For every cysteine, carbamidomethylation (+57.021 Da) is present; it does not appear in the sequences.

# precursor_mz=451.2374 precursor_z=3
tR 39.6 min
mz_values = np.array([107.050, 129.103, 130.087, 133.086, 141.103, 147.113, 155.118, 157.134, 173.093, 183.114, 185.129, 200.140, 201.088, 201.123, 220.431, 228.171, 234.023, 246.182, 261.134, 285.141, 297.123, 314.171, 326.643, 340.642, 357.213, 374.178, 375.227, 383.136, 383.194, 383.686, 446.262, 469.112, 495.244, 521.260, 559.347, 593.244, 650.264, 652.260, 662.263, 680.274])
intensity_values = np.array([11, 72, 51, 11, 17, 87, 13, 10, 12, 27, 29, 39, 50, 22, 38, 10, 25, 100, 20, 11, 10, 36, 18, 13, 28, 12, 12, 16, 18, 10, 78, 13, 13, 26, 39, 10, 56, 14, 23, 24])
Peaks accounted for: 147.113 y1; 246.182 y2; 375.227 y3; 446.262 y4; 559.347 y5; 129.103 y1-18; 130.087 y1-17; 228.171 y2-18; 357.213 y3-18; 200.140 a2; 157.134 internal IA-28; 173.093 internal AE-28; 183.114 internal SI-18; 185.129 internal IA; 201.088 internal AE; 201.123 internal SI; 314.171 internal IAE
Top hit: NLDLDSIIAEVK with a sodium ion in place of a proton (+21.982 Da) (unlocalised) (confidence 90%)

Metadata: The biological material was derived from Plasmodium falciparum D10. Conditions of this sample: strain: D10; material: asexual erythrocytic stage parasites (saponin-isolated); treatment: anti-HA immunoprecipitation; medium: RPMI1640-albumax in human erythrocytes; time: asynchronous culture; extract: anti-HA immunoprecipitate, in-gel trypsin digest. The digestion used trypsin. The fragmentation method was HCD, and the measurements were made on Q Exactive HF.